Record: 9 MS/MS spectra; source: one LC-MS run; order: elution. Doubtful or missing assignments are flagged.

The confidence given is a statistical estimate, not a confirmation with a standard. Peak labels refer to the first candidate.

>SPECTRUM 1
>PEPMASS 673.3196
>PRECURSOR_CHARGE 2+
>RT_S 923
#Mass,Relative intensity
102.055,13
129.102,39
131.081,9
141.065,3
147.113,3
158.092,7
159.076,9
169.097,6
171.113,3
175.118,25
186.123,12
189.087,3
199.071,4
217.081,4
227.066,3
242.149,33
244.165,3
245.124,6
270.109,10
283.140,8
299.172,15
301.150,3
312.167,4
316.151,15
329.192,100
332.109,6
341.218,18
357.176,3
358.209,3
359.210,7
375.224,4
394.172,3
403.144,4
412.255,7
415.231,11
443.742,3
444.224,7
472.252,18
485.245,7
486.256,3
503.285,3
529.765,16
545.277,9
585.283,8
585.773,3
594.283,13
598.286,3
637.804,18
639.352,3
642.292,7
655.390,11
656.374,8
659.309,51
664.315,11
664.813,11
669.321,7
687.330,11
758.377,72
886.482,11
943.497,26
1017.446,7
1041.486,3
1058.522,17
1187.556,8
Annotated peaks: y1 = 175.118 | y3 = 329.192 | y4 = 444.224 | y5 = 545.277 | y6 = 659.309 | y7 = 758.377 | y8 = 886.482 | y8++ = 443.742 | y9 = 943.497 | y9++ = 472.252 | y10 = 1058.522 | y10++ = 529.765 | y11 = 1187.556 | y11++ = 594.283 | y12++ = 637.804 | b2 = 159.076 | b4 = 403.144 | b7 = 687.330 | b10 = 1017.446 | y1-NH3 = 158.092 | y3-NH3 = 312.167 | y6-NH3 = 642.292 | y10-NH3 = 1041.486 | y11-H2O++ = 585.283 | y11-NH3++ = 585.773 | b2-H2O = 141.065 | b3-H2O = 270.109 | b7-H2O = 669.321 | a2 = 131.081 | precursor-H2O++ = 664.315 | precursor-NH3++ = 664.813 | int GK = 186.123 | int SE-CO = 189.087 | int SE-H2O = 199.071 | int SE = 217.081 | int DGK = 301.150 | int SED = 332.109 | immonium E = 102.055
Match: ASEDGKVNTDGPR (99%)
Protein match: Synaptosomal-associated protein (MEDL_64888, A0A8S3VAL0)
Organism: Mytilus edulis

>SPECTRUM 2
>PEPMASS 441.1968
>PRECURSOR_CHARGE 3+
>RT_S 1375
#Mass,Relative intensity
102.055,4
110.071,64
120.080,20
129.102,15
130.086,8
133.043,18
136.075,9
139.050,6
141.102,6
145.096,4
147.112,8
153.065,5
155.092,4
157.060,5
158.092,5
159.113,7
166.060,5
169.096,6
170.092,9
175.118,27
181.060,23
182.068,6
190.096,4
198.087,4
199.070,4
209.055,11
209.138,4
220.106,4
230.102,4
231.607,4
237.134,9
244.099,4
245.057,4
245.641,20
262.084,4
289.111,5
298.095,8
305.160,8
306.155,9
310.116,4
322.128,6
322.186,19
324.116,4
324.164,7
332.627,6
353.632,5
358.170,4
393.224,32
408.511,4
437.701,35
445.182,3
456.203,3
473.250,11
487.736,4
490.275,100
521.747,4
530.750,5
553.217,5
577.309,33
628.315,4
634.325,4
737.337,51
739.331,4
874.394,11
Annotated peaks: y1 = 175.118 | y2 = 322.186 | y3 = 393.224 | y4 = 490.275 | y4++ = 245.641 | y5 = 577.309 | y6 = 737.337 | y7 = 874.394 | y7++ = 437.701 | y9++ = 530.750 | b2 = 262.084 | y1-NH3 = 158.092 | y2-NH3 = 305.160 | y4-NH3 = 473.250 | y9-H2O++ = 521.747 | b2-CH4SO = 198.087 | b2-NH3 = 245.057 | int PA-CO = 141.102 | int PA = 169.096 | int VH-CO = 209.138 | int VH = 237.134 | int HC[Carbamidomethyl] = 298.095 | int SVH-H2O = 306.155 | int SVH = 324.164 | immonium H = 110.071 | immonium F = 120.080 | immonium C(cam) = 133.043
Match: NM[Oxidation]SVHC[Carbamidomethyl]SPAFR (99%)
Protein match: Small ribosomal subunit protein uS17 (MEDL_13170, A0A8S3QVD1)
Organism: Mytilus edulis

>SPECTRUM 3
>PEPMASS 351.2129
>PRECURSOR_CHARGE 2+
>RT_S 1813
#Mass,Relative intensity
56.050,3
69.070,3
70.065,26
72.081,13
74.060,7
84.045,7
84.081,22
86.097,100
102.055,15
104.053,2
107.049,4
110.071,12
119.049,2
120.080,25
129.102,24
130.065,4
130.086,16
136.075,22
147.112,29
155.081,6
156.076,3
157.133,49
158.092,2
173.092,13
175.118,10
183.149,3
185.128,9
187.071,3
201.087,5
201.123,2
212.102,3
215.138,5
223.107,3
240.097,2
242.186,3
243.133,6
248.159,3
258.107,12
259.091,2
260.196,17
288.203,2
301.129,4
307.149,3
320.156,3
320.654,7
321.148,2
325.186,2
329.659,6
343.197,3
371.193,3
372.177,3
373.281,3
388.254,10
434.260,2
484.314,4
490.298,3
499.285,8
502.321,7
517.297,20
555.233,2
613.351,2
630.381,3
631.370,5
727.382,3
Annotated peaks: y1 = 147.112 | y2 = 260.196 | y4 = 388.254 | y5 = 517.297 | y6 = 630.381 | b2 = 185.128 | b4 = 371.193 | y1-H2O = 129.102 | y1-NH3 = 130.086 | y2-H2O = 242.186 | y5-H2O = 499.285 | y6-NH3 = 613.351 | a2 = 157.133 | a4 = 343.197 | int EG = 187.071 | int LE-CO = 215.138 | int EGA-H2O = 240.097 | int LE = 243.133 | int EGA = 258.107 | immonium E-H2O = 84.045 | immonium K-NH3 = 84.081 | immonium L/I = 86.097 | immonium E = 102.055
Match: ALEGALK (95%)

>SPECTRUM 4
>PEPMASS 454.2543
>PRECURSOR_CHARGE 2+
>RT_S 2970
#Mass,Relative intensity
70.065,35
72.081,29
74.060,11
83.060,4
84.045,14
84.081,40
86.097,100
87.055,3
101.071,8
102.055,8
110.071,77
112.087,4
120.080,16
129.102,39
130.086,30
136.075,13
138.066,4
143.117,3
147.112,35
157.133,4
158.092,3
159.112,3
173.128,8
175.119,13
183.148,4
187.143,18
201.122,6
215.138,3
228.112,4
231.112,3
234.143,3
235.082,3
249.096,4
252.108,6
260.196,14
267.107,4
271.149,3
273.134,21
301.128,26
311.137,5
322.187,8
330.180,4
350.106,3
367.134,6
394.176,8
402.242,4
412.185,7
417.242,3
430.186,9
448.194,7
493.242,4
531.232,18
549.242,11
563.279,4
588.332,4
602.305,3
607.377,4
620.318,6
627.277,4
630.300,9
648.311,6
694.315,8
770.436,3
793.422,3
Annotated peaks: y1 = 147.112 | y2 = 260.196 | y5 = 607.377 | y6 = 770.436 | b2 = 301.128 | b3 = 448.194 | b4 = 549.242 | b5 = 648.311 | y1-H2O = 129.102 | y1-NH3 = 130.086 | b3-H2O = 430.186 | b4-H2O = 531.232 | b5-H2O = 630.300 | a2 = 273.134 | a5 = 620.318 | int TV-CO = 173.128 | int TV = 201.122 | int YF = 311.137 | int YFT-H2O = 394.176 | int YFT = 412.185 | immonium V = 72.081 | immonium T = 74.060 | immonium K-NH3 = 84.081 | immonium L/I = 86.097 | immonium H = 110.071 | immonium F = 120.080 | immonium Y = 136.075
Match: HYFTVLK (99%)
Protein match: CYC1 (MEDL_29731, A0A8S3S9P6)
Organism: Mytilus edulis

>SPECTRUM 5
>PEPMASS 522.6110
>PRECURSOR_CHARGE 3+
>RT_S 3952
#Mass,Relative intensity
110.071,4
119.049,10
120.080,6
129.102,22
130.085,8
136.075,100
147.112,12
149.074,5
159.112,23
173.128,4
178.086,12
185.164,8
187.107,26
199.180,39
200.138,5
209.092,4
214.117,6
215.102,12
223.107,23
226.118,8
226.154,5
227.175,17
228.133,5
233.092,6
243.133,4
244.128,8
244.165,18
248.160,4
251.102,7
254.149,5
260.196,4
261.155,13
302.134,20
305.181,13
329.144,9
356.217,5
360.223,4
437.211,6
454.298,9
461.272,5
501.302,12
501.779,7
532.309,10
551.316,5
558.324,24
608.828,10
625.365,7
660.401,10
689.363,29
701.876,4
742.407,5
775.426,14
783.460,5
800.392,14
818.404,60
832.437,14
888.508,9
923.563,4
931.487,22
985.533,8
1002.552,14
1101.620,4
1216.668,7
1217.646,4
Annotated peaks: y1 = 147.112 | y2 = 260.196 | y4 = 461.272 | y6 = 660.401 | b2 = 187.107 | y1-H2O = 129.102 | y1-NH3 = 130.085 | a2 = 159.112 | immonium Y = 136.075
Match: SVQSLNNYAKNSLK (65%)

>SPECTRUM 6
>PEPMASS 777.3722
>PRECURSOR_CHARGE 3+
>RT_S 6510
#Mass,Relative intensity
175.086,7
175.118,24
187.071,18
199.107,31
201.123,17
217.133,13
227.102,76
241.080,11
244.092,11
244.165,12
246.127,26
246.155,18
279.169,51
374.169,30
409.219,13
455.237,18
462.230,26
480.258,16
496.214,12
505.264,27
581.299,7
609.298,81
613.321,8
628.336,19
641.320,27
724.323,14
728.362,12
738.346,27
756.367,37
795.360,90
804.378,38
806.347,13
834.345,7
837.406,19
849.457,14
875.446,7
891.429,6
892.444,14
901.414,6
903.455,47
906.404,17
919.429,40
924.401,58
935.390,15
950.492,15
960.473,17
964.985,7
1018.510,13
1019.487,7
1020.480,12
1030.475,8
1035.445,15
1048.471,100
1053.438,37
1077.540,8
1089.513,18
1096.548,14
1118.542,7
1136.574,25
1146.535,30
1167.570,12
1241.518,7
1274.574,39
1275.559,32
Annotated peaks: none
Match: no reliable match

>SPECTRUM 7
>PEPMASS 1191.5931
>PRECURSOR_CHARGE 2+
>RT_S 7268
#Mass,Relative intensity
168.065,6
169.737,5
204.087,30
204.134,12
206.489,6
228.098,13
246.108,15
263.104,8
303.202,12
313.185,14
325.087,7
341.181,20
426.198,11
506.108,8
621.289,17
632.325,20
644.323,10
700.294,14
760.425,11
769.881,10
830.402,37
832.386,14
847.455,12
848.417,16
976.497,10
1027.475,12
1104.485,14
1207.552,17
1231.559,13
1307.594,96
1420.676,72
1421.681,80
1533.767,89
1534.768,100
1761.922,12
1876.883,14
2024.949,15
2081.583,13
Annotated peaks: none
Match: unknown
A peptide near this m/z would explain some peaks: SGTIFDNILITDDESKAEEVGK, 2+, precursor 1191.09. Ions: y2 = 204.134 | b3 = 246.108 | y3 = 303.202 | b6 = 621.289 | y6 = 632.325 | y7 = 760.425 | y8 = 847.455 | b8 = 848.417 | y9 = 976.497 | y12 = 1307.594 | y13 = 1420.676 | y14 = 1533.767

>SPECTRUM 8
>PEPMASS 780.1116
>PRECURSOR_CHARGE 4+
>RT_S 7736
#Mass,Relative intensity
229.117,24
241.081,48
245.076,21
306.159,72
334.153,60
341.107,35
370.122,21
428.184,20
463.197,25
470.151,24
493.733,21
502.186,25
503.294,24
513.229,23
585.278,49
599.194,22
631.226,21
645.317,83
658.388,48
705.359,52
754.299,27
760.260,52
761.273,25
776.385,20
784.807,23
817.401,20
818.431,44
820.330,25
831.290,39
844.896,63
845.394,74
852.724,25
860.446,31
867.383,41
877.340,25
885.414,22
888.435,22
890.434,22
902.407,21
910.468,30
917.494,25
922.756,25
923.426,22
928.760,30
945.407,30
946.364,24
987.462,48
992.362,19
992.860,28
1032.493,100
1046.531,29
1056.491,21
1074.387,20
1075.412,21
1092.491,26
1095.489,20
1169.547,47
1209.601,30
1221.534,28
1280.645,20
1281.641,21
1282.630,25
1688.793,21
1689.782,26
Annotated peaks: none
Match: not identified

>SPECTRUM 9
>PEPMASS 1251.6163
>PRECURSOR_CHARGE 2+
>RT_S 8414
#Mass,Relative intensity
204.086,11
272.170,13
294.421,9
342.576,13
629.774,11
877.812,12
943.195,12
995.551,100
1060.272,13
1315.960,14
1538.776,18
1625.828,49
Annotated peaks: y2 = 272.170 | y9 = 995.551 | y14 = 1538.776 | y15 = 1625.828
Match: GGDEYIEISSEDLVPGDVIEIPR (60%)

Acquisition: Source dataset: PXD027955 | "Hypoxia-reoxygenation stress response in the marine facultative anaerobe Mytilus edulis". The biological material was derived from Mytilus edulis. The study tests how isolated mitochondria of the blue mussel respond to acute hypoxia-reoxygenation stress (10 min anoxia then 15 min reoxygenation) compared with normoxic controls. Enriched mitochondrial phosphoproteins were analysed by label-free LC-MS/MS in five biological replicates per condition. The peptides result from digestion with trypsin. Spectrometer: Q Exactive.